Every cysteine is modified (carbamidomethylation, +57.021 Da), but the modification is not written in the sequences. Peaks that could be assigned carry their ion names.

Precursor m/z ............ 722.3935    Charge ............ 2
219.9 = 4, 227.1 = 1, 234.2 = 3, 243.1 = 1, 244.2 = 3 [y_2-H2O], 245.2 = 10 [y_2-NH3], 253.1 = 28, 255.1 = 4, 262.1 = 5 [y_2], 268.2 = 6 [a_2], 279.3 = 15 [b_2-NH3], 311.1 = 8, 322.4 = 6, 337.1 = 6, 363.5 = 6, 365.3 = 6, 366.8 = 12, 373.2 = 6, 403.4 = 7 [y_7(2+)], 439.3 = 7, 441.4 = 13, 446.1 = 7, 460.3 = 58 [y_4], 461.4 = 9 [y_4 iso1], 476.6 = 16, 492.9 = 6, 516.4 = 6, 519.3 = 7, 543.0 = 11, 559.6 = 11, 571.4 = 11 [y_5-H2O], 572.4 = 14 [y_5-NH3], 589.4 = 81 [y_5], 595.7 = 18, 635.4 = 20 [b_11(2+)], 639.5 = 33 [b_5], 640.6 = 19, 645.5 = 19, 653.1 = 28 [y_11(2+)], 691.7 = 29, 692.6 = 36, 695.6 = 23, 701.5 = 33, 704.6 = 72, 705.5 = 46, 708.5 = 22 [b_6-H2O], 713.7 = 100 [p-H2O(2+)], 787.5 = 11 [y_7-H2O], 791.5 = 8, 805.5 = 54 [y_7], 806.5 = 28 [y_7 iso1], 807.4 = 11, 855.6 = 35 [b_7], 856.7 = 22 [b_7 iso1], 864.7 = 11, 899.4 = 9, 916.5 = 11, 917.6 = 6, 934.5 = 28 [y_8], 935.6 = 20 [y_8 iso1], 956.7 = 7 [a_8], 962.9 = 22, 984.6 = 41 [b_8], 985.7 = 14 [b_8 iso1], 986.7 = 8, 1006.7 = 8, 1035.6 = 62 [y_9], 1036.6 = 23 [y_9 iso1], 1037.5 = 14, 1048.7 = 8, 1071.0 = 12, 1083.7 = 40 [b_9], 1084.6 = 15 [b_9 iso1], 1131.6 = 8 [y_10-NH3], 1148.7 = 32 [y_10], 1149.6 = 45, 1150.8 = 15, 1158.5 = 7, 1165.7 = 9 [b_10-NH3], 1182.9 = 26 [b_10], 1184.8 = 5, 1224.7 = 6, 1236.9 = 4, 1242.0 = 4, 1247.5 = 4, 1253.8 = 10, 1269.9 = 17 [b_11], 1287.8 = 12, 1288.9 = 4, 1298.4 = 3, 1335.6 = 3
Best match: (+26)-LRITESEEVVSR - 80%; alternatively another sequence or form - 20%
Measured neutral mass: 1442.772 Da

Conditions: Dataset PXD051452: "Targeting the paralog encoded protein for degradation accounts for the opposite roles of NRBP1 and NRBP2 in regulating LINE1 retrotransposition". Sample organism: Homo sapiens. Sample details: strain: MCF-7; material: cells; extract: immunoprecipitate, in-gel trypsin digest. Proteins were cut into peptides with trypsin. Expect fragment mass errors of up to 0.5 m/z.